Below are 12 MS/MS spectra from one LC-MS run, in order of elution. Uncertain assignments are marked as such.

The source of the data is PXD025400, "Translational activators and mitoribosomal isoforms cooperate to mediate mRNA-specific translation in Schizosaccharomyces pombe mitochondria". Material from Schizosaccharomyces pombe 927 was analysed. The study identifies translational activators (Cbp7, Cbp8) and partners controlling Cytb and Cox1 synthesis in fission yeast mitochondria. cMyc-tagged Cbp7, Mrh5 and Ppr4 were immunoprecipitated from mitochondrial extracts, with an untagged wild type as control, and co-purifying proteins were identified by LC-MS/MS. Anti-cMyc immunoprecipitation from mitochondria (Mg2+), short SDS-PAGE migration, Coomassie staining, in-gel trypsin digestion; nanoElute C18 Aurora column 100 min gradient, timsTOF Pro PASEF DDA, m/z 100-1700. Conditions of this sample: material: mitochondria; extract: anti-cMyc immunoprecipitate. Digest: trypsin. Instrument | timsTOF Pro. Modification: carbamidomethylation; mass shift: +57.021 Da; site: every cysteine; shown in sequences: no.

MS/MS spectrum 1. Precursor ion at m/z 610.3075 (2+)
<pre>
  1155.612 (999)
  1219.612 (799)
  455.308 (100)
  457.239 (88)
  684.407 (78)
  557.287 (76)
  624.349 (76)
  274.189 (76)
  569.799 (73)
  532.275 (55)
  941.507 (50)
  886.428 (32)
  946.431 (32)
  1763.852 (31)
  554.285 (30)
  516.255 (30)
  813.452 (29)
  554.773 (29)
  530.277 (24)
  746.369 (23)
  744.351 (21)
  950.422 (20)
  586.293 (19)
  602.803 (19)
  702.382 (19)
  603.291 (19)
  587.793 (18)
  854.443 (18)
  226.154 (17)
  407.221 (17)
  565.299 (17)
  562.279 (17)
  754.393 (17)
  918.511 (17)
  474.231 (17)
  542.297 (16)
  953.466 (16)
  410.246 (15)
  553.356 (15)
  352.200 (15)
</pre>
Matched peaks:
274.189 y2+
532.275 y4+
746.369 y6+
950.422 y8+
946.431 b8+
886.428 y8-CH4SO+
624.349 b6-CH4SO+
1219.612 prec+
Peptide matches:
1) IRGM(ox)VDEEVR [90%]
Formula: C49H86N16O18S
Precursor error: -1.8 ppm
Bond coverage: 4 of 9
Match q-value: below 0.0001
Protein: Pyruvate dehydrogenase E1 component subunit alpha, mitochondrial (pda1, Q10489)

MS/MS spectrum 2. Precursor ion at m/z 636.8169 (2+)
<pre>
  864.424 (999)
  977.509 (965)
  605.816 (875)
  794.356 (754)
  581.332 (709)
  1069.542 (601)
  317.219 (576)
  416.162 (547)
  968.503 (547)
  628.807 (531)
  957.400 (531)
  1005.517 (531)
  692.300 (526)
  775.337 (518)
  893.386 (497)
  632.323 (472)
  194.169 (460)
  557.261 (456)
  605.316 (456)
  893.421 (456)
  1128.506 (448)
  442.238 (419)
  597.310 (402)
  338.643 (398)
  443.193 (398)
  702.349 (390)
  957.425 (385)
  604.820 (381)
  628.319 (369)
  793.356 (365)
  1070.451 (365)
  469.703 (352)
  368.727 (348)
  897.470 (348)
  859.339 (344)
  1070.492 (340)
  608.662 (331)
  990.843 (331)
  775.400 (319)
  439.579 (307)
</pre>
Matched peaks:
317.219 y3+
581.332 y5+
692.300 b6+
793.356 b7+
416.162 b3-NH3+
775.337 b7-H2O+
469.703 b8-H2O++
604.820 prec-CH4SO++
605.316 prec-CH4SO++ iso1
Peptide matches:
1) M(ox)RETASTYLGK [90%]
Formula: C53H89N15O19S
Precursor error: +1.0 ppm
Bond coverage: 3 of 10
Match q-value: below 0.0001
Protein: Iron-sulfur cluster biogenesis chaperone, mitochondrial (ssc1, P22774)

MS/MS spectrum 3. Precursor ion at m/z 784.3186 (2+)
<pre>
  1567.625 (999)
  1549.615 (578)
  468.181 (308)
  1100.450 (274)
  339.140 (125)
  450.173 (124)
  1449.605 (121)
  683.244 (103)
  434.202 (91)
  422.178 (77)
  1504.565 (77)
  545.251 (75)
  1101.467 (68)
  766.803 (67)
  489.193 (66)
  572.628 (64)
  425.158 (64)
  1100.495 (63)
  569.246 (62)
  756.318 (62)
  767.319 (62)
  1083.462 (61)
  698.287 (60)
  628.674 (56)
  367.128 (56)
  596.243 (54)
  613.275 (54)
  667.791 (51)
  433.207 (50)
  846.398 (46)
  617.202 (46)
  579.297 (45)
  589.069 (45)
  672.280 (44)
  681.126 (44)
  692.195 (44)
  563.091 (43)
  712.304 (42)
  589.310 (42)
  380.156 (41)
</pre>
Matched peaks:
433.207 y4+
1100.450 y9+
698.287 y12++
468.181 b5+
450.173 b5-H2O+
1567.625 prec+
Peptide matches:
1) GDGHTPYDYENDGK [60%]

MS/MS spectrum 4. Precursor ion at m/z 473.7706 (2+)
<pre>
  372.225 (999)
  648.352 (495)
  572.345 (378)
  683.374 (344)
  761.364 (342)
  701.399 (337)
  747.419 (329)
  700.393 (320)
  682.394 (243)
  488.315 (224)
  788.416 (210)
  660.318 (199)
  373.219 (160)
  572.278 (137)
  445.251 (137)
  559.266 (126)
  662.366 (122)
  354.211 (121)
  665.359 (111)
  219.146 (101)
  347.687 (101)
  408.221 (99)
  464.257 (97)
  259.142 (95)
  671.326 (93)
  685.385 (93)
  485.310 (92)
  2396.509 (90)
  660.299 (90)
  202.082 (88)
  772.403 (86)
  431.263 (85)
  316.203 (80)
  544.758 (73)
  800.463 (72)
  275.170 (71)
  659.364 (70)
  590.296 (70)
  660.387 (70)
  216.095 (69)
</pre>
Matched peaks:
275.170 y2+
372.225 y3+
485.310 y4+
572.345 y5+
700.393 y6+
682.394 y6-H2O+
683.374 y6-NH3+
219.146 a2+
Peptide matches:
1) FVQSLPQK [99%]
Formula: C44H71N11O12
Precursor error: -1.8 ppm
Bond coverage: 5 of 7
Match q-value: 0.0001
Protein: Mitogen-activated protein kinase sty1 (sty1, Q09892)

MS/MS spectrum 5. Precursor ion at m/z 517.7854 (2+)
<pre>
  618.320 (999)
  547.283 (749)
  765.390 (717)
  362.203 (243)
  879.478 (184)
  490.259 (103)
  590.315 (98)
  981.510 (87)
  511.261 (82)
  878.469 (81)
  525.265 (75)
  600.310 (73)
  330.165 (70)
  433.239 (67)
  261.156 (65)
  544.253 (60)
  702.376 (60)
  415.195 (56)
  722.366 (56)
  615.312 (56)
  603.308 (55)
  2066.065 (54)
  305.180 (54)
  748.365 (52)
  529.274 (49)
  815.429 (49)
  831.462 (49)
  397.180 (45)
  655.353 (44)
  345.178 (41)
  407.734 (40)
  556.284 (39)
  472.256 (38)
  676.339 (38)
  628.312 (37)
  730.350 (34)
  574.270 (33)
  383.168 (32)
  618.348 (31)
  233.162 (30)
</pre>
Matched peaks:
305.180 y3+
362.203 y4+
433.239 y5+
490.259 y6+
547.283 y7+
618.320 y8+
765.390 y9+
878.469 y10+
345.178 y4-NH3+
472.256 y6-H2O+
529.274 y7-H2O+
600.310 y8-H2O+
748.365 y9-NH3+
655.353 b8-H2O+
Peptide matches:
1) GVLFAGGAGTGK [99%]
Formula: C46H75N13O14
Precursor error: +0.6 ppm
Bond coverage: 8 of 11
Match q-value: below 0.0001
Protein: RuvB-like helicase 1 (rvb1, Q9C0X6)

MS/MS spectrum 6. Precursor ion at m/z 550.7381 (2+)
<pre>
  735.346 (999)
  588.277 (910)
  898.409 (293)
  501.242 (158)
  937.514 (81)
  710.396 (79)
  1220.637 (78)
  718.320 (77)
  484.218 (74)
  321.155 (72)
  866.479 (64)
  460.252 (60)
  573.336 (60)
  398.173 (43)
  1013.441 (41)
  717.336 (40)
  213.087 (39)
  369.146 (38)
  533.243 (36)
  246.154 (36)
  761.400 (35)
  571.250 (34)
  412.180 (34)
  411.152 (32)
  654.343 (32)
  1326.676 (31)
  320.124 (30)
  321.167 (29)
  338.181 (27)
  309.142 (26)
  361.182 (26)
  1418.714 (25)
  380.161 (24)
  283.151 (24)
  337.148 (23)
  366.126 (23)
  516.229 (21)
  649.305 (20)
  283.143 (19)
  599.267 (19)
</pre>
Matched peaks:
338.181 y2+
501.242 y3+
588.277 y4+
735.346 y5+
898.409 y6+
1013.441 y7+
366.126 b3+
321.155 y2-NH3+
484.218 y3-NH3+
571.250 y4-NH3+
717.336 y5-H2O+
718.320 y5-NH3+
380.161 int. YFS-H2O
398.173 int. YFS
Peptide matches:
1) SDYFSYYR [99%]
Formula: C52H65N11O16
Precursor error: +0.5 ppm
Bond coverage: 6 of 7
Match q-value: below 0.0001
Protein: ERO1-like protein 1 (ero11, O74401)
Further peaks fit a co-eluting peptide: VIESPDAAGVHIVDAR, charge 3, m/z 550.29; its peaks: y2+ 246.154, y3+ 361.182, y4+ 460.252, y5+ 573.336, y6+ 710.396, y8+ 866.479, y9+ 937.514, y12+ 1220.637

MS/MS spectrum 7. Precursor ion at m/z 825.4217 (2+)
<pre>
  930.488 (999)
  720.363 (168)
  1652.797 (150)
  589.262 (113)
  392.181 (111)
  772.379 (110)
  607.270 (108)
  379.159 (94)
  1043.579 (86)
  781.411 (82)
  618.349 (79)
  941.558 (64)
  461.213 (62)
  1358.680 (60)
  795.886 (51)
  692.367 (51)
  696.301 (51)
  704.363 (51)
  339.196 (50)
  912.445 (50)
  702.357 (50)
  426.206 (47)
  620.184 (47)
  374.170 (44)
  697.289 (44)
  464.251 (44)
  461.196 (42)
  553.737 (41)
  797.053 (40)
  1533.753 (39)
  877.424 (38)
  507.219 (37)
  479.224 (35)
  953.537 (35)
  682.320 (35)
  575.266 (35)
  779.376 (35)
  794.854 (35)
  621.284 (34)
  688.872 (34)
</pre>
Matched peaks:
930.488 y9+
1043.579 y10+
392.181 b3+
607.270 b5+
720.363 b6+
575.266 y6-NH3+
374.170 b3-H2O+
461.196 b4-H2O+
589.262 b5-H2O+
702.357 b6-H2O+
379.159 int. YSQ
Peptide matches:
1) EVYSQIPQIEGSTAK [60%]

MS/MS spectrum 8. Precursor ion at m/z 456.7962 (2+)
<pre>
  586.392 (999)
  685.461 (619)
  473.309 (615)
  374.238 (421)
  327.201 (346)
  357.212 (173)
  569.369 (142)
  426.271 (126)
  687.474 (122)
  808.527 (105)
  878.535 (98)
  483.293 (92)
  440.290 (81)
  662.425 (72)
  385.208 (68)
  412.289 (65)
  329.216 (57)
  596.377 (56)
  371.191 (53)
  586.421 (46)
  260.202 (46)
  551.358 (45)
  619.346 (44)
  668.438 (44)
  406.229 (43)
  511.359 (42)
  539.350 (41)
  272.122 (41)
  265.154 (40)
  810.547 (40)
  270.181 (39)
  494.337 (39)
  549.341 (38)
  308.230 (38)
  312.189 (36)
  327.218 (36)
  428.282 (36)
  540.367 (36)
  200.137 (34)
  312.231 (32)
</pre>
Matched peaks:
260.202 y2+
374.238 y3+
473.309 y4+
586.392 y5+
685.461 y6+
327.201 b3+
440.290 b4+
539.350 b5+
357.212 y3-NH3+
569.369 y5-NH3+
668.438 y6-NH3+
200.137 a2+
412.289 a4+
511.359 a5+
426.271 int. VIVN
Peptide matches:
1) NLVIVNLK [99%]
Formula: C42H77N11O11
Precursor error: -2.8 ppm
Bond coverage: 5 of 7
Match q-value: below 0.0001
Protein: Endoplasmic reticulum vesicle protein 25 (erv25, O13946)

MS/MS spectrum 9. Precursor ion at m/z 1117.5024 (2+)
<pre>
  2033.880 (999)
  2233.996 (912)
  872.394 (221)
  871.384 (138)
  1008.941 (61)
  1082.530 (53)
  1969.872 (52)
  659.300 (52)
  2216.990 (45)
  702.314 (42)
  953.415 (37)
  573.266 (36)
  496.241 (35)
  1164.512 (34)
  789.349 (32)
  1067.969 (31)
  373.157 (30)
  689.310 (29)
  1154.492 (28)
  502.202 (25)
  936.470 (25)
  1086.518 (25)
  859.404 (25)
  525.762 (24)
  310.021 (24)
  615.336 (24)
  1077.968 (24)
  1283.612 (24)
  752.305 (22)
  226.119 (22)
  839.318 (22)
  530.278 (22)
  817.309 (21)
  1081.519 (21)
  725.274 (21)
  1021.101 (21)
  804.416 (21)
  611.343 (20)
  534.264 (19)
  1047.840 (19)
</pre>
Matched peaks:
496.241 y4+
659.300 y5+
871.384 y7+
1081.519 y9+
2033.880 y17+
1067.969 y18++
573.266 b5+
702.314 b6+
789.349 b7+
1969.872 y17-CH4SO+
2233.996 prec+
226.119 int. PQ
725.274 int. PDYYGE
Peptide matches:
1) VTPQM(ox)ESYSNPIPDYYGEK [99%]
Formula: C99H144N22O35S
Precursor error: +0.8 ppm
Bond coverage: 9 of 18
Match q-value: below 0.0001
Protein: Presequence translocated-associated motor subunit pam17, mitochondrial (pam17, O94539)

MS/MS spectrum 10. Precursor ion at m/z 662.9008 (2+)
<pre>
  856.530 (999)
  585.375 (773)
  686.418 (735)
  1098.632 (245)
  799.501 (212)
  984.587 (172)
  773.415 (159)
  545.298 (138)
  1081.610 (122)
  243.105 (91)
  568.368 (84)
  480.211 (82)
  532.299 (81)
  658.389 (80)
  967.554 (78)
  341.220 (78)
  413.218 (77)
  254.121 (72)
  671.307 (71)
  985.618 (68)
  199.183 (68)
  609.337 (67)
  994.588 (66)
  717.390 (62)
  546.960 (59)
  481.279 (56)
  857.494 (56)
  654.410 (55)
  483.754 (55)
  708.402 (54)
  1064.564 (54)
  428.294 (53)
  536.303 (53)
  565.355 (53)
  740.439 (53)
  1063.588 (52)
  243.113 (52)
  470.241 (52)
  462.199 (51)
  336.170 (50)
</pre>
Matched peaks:
585.375 y5+
686.418 y6+
799.501 y7+
856.530 y8+
984.587 y9+
1098.632 y10+
341.220 b3+
740.439 b7+
967.554 y9-NH3+
1081.610 y10-NH3+
199.183 a2+
413.218 int. INQG
Peptide matches:
1) LINQGLTPLLSR [99%]
Formula: C59H105N17O17
Precursor error: -0.3 ppm
Bond coverage: 6 of 11
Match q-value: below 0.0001
Protein: Uncharacterized protein C16C4.04 (SPCC16C4.04, O74449)

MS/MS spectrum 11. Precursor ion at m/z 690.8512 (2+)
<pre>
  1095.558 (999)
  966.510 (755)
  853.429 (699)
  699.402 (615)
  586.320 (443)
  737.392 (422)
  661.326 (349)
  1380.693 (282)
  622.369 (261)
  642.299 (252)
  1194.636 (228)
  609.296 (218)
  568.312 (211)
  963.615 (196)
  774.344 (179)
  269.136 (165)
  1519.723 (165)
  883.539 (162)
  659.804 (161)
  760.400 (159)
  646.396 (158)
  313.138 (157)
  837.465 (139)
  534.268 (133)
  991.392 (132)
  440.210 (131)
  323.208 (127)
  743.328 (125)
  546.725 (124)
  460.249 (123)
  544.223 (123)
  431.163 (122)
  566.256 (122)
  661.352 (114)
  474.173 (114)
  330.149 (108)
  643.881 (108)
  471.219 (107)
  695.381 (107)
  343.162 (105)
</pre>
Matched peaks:
853.429 y7+
966.510 y8+
1095.558 y9+
1194.636 y10+
1380.693 prec+
Peptide matches:
1) DAVEITEYIEAK [90%]
Formula: C61H97N13O23
Precursor error: +4.2 ppm
Bond coverage: 4 of 11
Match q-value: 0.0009
Protein: Probable catechol O-methyltransferase 2 (SPBPB21E7.04c, Q8NKC1)

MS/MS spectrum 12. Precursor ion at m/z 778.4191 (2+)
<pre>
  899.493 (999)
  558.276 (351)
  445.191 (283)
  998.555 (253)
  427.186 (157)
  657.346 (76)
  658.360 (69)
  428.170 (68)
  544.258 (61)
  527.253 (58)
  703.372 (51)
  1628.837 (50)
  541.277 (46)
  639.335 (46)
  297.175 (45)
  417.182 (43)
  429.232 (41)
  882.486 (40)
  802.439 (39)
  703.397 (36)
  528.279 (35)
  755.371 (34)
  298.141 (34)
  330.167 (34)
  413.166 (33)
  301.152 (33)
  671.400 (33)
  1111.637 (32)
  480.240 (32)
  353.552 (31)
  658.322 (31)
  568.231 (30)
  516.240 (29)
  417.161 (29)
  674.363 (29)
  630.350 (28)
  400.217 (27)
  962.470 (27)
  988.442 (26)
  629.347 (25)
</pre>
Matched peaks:
703.372 y7+
802.439 y8+
899.493 y9+
998.555 y10+
1111.637 y11+
445.191 b4+
558.276 b5+
657.346 b6+
516.240 y5-NH3+
298.141 b3-H2O+
427.186 b4-H2O+
639.335 b6-H2O+
629.347 a6+
330.167 int. LSE
429.232 int. SELV
Peptide matches:
1) DLSELVPVGITAEGR [90%]
Formula: C67H114N18O24
Precursor error: -1.1 ppm
Bond coverage: 5 of 14
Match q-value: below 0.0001
Protein: Inactive metallocarboxypeptidase ecm14 (ecm14, O74818)